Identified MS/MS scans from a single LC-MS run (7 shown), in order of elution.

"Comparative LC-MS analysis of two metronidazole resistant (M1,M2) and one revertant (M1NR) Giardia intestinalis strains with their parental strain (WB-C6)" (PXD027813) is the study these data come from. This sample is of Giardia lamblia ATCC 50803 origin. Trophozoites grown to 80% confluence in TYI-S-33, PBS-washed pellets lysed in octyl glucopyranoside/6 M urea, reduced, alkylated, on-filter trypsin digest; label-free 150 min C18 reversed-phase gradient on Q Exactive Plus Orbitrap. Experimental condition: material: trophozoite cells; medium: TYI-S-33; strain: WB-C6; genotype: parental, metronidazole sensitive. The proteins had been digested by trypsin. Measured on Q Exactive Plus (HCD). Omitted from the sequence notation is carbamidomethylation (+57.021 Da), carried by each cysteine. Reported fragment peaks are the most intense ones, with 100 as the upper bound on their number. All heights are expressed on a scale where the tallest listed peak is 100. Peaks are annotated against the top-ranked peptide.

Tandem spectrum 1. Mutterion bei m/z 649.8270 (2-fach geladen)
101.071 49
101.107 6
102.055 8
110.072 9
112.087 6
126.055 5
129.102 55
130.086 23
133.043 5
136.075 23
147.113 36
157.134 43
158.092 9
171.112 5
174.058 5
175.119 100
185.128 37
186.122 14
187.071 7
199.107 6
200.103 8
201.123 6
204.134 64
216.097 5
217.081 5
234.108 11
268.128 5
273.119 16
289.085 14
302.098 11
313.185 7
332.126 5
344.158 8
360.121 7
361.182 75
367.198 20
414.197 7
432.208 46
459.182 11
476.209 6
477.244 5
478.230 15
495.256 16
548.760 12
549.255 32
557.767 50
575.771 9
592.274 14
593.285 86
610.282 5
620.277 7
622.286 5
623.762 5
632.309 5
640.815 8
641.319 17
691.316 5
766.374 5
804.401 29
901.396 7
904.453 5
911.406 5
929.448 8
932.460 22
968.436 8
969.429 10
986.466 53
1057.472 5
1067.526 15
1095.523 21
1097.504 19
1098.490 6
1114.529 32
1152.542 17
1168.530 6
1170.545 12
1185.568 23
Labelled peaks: 147.11 is y1 +K, 204.13 is y2 +G, 367.20 is y3 +Y, 495.26 is y4 +Q, 610.28 is y5 +D, 929.45 is y7 +YR, 986.47 is y8 +G, 1114.53 is y9 +Q, 557.77 is y9 2+, 1185.57 is y10 +A, 593.29 is y10 2+, 185.13 is b2 +IA, 313.19 is b3 +Q, 804.40 is b7, 932.46 is b8 +Q, 1095.52 is b9 +Y, 1152.54 is b10 +G, 129.10 is y1-H2O, 130.09 is y1-NH3, 186.12 is y2-H2O, 477.24 is y4-H2O, 478.23 is y4-NH3, 592.27 is y5-H2O, 1097.50 is y9-NH3, 548.76 is y9-H2O 2+, 549.26 is y9-NH3 2+, 1168.53 is y10-NH3, 157.13 is a2, 1067.53 is a9, 641.32 is prec-NH3 2+, 200.10 is AQ internal, 101.07 is immonium Q, 101.11 is immonium K, 112.09 is immonium R-NH3, 136.08 is immonium Y
Candidates:
- IAQGYRDQYGK, 99%
PTMs: none
Monoisotopic mass: 1297.6415 Da
Cleavages seen: 9 of 10
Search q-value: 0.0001
Neutral mass: 1297.639 Da
Stretches of unproven order: Y5-R6

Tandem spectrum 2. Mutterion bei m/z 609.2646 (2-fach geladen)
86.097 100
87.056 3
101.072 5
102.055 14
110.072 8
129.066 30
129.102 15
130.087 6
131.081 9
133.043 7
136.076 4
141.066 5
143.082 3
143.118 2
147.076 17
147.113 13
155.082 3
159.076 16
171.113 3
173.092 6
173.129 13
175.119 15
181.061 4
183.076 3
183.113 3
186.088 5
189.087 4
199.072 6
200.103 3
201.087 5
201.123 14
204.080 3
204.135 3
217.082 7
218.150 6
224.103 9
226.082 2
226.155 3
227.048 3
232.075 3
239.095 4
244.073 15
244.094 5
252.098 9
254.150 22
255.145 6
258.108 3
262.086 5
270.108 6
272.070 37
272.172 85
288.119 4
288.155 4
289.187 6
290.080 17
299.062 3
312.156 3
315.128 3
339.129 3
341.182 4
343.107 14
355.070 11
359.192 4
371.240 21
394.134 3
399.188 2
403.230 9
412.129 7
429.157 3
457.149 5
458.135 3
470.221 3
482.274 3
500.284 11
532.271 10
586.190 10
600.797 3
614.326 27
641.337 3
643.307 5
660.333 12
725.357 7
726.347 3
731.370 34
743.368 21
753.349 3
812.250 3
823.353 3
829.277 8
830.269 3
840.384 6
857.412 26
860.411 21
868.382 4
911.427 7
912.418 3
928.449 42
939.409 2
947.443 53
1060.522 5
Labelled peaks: 175.12 is y1 +R, 272.17 is y2 +P, 371.24 is y3 +V, 500.28 is y4 +E, 614.33 is y5 +N, 743.37 is y6 +E, 857.41 is y7 +N, 928.45 is y8 +A, 290.08 is b2 +EC, 255.15 is y2-NH3, 482.27 is y4-H2O, 725.36 is y6-H2O, 726.35 is y6-NH3, 840.38 is y7-NH3, 911.43 is y8-NH3, 272.07 is b2-H2O, 343.11 is b3-H2O, 457.15 is b4-H2O, 458.14 is b4-NH3, 586.19 is b5-H2O, 829.28 is b7-H2O, 830.27 is b7-NH3, 102.06 is a1, 262.09 is a2, 315.13 is ANE internal, 87.06 is immonium N, 133.04 is immonium C(cam)
Candidates:
- ECANENEVPR, 99%
PTMs: only the fixed ones
Monoisotopic mass: 1216.5143 Da
Cleavages seen: 8 of 9
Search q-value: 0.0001
From protein: High cysteine membrane protein (GL50803_00101832, A8BQH0)
Protein positions: 267-276
Taxon: Giardia intestinalis
Neutral mass: 1216.515 Da
Stretches of unproven order: E1-C2
Probable co-eluting peptide: ASLSEAQENAAK/2 at m/z 609.80, with 147.11 is y1, 159.08 is b2, 218.15 is y2, 289.19 is y3, 359.19 is b4, 403.23 is y4, 532.27 is y5, 660.33 is y6, 731.37 is y7, 860.41 is y8, 947.44 is y9, 1060.52 is y10

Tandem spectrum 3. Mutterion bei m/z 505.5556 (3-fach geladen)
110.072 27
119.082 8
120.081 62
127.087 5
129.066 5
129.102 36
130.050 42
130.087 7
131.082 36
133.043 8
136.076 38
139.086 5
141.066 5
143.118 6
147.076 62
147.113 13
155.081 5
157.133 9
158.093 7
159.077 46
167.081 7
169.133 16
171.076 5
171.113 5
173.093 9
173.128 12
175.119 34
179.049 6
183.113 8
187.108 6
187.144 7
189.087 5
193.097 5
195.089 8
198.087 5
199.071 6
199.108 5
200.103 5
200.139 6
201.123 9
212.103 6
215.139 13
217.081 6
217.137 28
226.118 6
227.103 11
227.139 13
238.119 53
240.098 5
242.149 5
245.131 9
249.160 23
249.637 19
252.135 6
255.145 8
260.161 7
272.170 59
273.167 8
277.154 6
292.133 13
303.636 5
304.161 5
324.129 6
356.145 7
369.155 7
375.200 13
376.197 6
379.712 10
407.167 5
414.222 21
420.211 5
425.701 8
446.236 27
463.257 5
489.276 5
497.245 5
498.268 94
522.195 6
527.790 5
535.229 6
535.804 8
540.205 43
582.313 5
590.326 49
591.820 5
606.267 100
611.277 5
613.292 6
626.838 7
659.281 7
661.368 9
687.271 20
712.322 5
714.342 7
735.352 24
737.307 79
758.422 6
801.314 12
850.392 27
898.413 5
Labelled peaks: 175.12 is y1 +R, 272.17 is y2 +P, 498.27 is y4 +PE, 249.64 is y4 2+, 613.29 is y5 +D, 714.34 is y6 +T, 195.09 is b2 +HG, 324.13 is b3 +E, 540.21 is b5 +TD, 687.27 is b6 +F, 801.31 is b7 +N, 158.09 is y1-NH3, 255.15 is y2-NH3, 407.17 is b4-H2O, 522.20 is b5-H2O, 659.28 is a6, 110.07 is immonium H, 120.08 is immonium F
Candidates:
- HGETDFNTDPEPR, 99%
PTMs: none
Monoisotopic mass: 1513.6433 Da
Cleavages seen: 9 of 12
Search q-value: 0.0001
From protein: Histidine phosphatase superfamily protein (GL50803_00135885, A8B7W8)
Protein positions: 11-23
Taxon: Giardia intestinalis
Neutral mass: 1513.645 Da
Stretches of unproven order: H1-G2, T4-D5, P10-E11

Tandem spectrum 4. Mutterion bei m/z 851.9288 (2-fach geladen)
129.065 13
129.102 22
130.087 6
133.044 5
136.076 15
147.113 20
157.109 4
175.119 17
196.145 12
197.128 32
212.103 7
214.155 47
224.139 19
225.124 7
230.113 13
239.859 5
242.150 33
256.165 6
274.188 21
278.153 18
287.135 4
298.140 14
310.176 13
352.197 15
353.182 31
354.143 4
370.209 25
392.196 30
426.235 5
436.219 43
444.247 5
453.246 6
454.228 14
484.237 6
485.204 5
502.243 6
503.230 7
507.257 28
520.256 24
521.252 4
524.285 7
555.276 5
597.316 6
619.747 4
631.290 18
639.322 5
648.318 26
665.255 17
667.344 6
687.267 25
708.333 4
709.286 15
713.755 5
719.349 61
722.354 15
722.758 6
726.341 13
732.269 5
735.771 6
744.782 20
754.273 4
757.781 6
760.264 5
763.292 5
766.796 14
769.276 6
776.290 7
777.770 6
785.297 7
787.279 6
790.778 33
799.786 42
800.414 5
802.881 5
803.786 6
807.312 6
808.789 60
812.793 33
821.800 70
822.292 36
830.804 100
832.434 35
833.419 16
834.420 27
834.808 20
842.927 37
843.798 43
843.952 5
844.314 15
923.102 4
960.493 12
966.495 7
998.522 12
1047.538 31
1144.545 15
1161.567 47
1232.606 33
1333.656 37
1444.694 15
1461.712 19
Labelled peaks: 147.11 is y1 +K, 278.15 is y2 +M, 392.20 is y3 +N, 520.26 is y4 +Q, 648.32 is y5 +Q, 719.35 is y6 +A, 832.43 is y7 +L, 960.49 is y8 +Q, 1161.57 is y10 +NS, 1232.61 is y11 +A, 1333.66 is y12 +T, 1461.71 is y13 +Q, 242.15 is b2 +QL, 370.21 is b3 +Q, 129.10 is y1-H2O, 130.09 is y1-NH3, 502.24 is y4-H2O, 503.23 is y4-NH3, 631.29 is y5-NH3, 1144.55 is y10-NH3, 1444.69 is y13-NH3, 722.35 is y13-H2O 2+, 224.14 is b2-H2O, 225.12 is b2-NH3, 352.20 is b3-H2O, 353.18 is b3-NH3, 453.25 is b4-H2O, 454.23 is b4-NH3, 524.29 is b5-H2O, 726.34 is b7-NH3, 966.50 is b9-H2O, 214.16 is a2, 842.93 is prec-H2O 2+, 212.10 is QT-H2O internal, 230.11 is QT internal, 287.14 is TAN internal
Candidates:
- QLQTANSQLAQQNMK, 99%
PTMs: none
Monoisotopic mass: 1701.8468 Da
Cleavages seen: 12 of 14
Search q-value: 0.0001
From protein: Uncharacterized protein (GL50803_0028526, A8B663)
Protein positions: 17-31
Taxon: Giardia intestinalis
Neutral mass: 1701.843 Da
Stretches of unproven order: Q1-L2, N6-S7

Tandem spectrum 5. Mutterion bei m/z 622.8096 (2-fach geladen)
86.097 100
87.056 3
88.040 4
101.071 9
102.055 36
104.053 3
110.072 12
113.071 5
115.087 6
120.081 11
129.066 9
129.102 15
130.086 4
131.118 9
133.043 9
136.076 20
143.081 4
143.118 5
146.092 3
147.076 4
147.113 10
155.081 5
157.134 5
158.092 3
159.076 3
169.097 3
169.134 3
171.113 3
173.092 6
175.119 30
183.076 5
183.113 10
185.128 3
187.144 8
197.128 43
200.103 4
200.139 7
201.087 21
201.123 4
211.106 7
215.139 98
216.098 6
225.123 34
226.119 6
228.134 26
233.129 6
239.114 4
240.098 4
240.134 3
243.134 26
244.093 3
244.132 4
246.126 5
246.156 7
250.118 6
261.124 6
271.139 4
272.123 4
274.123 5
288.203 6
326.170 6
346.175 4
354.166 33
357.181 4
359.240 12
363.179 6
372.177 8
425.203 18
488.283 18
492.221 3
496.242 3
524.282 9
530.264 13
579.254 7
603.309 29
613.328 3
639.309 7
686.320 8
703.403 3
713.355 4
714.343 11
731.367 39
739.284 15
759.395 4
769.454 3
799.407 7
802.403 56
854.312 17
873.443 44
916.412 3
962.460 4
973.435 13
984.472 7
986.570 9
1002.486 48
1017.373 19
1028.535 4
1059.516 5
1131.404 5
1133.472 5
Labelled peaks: 175.12 is y1 +R, 288.20 is y2 +L, 359.24 is y3 +A, 488.28 is y4 +E, 603.31 is y5 +D, 731.37 is y6 +Q, 802.40 is y7 +A, 873.44 is y8 +A, 1002.49 is y9 +E, 243.13 is b2 +EI, 372.18 is b3 +E, 158.09 is y1-NH3, 713.36 is y6-H2O, 714.34 is y6-NH3, 357.18 is y6-H2O 2+, 984.47 is y9-H2O, 225.12 is b2-H2O, 354.17 is b3-H2O, 425.20 is b4-H2O, 496.24 is b5-H2O, 102.06 is a1, 215.14 is a2, 115.09 is AA-CO internal, 143.08 is AA internal, 157.13 is AL-CO internal, 173.09 is EA-CO internal, 183.08 is EA-H2O internal, 185.13 is AL internal, 200.10 is AQ internal, 201.09 is EA internal, 216.10 is QD-CO internal, 244.09 is QD internal, 271.14 is AAQ internal, 272.12 is EAA internal, 86.10 is immonium L/I, 88.04 is immonium D, 101.07 is immonium Q
Candidates:
- EIEAAQDEALR, 99%
PTMs: none
Monoisotopic mass: 1243.6044 Da
Cleavages seen: 9 of 10
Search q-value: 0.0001
From protein: Ankyrin repeat protein 1 (GL50803_0013766, A0A644F2F6)
Protein positions: 574-584
Taxon: Giardia intestinalis
Neutral mass: 1243.605 Da
Stretches of unproven order: E1-I2

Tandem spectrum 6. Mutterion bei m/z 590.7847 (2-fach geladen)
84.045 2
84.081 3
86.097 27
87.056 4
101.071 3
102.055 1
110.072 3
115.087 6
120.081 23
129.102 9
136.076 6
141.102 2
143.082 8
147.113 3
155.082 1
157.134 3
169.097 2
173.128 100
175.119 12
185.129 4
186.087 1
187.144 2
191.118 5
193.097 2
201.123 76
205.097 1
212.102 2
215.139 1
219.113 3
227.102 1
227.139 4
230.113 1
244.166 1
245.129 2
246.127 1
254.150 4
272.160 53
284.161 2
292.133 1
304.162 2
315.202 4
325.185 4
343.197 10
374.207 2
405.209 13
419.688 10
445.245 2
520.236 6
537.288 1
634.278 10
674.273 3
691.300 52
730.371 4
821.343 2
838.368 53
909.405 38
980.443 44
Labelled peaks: 175.12 is y1 +R, 304.16 is y2 +E, 405.21 is y3 +T, 520.24 is y4 +D, 634.28 is y5 +N, 691.30 is y6 +G, 838.37 is y7 +F, 419.69 is y7 2+, 909.41 is y8 +A, 980.44 is y9 +A, 201.12 is b2 +SL, 272.16 is b3 +A, 343.20 is b4 +A, 674.27 is y6-NH3, 821.34 is y7-NH3, 254.15 is b3-H2O, 325.19 is b4-H2O, 173.13 is a2, 244.17 is a3, 315.20 is a4, 115.09 is AA-CO internal, 143.08 is AA internal, 157.13 is LA-CO internal, 185.13 is LA internal, 191.12 is AF-CO internal, 205.10 is FG internal, 219.11 is AF internal, 84.05 is immonium E-H2O, 86.10 is immonium L/I, 87.06 is immonium N, 102.06 is immonium E, 120.08 is immonium F
Candidates:
- SLAAFGNDTER, 99%
PTMs: none
Monoisotopic mass: 1179.5520 Da
Cleavages seen: 9 of 10
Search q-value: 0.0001
From protein: Acyl-CoA synthetase (GL50803_0086511, A0A644F3M5)
Protein positions: 426-436
Taxon: Giardia intestinalis
Neutral mass: 1179.555 Da
Stretches of unproven order: S1-L2

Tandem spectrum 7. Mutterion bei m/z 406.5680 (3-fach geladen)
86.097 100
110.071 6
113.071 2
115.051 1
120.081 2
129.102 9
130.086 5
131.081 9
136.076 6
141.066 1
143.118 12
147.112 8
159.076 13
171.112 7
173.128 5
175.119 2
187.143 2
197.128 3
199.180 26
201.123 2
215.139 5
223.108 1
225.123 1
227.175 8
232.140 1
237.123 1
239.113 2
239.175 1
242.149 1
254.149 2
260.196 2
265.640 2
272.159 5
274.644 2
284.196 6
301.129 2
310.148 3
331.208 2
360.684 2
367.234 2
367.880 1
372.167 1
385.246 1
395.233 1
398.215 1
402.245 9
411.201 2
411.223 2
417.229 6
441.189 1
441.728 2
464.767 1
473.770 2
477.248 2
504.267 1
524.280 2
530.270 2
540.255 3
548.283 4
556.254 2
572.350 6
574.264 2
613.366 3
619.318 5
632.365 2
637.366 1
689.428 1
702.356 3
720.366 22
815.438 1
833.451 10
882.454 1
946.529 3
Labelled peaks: 147.11 is y1 +K, 411.22 is y3 +TY, 548.28 is y4 +H, 274.64 is y4 2+, 619.32 is y5 +A, 720.37 is y6 +T, 360.68 is y6 2+, 833.45 is y7 +I, 417.23 is y7 2+, 946.53 is y8 +L, 473.77 is y8 2+, 159.08 is b2 +TG, 272.16 is b3 +L, 385.25 is b4 +L, 129.10 is y1-H2O, 130.09 is y1-NH3, 530.27 is y4-H2O, 265.64 is y4-H2O 2+, 702.36 is y6-H2O, 815.44 is y7-H2O, 464.77 is y8-H2O 2+, 141.07 is b2-H2O, 254.15 is b3-H2O, 367.23 is b4-H2O, 395.23 is b8-H2O 2+, 131.08 is a2, 143.12 is GL-CO internal, 171.11 is GL internal, 187.14 is IT-CO internal, 197.13 is IT-H2O internal, 199.18 is LL-CO internal, 215.14 is IT internal, 227.18 is LL internal, 239.11 is HT internal, 284.20 is GLL internal, 310.15 is TAH internal, 411.20 is TAHT internal, 86.10 is immonium L/I, 110.07 is immonium H, 136.08 is immonium Y
Candidates:
- TGLLITAHTYK, 99%
PTMs: none
Monoisotopic mass: 1216.6816 Da
Cleavages seen: 8 of 10
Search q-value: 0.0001
From protein: VSP with INR (GL50803_0014586, A0A644F893)
Protein positions: 142-152
Taxon: Giardia intestinalis
Neutral mass: 1216.682 Da
Stretches of unproven order: T1-G2, T9-Y10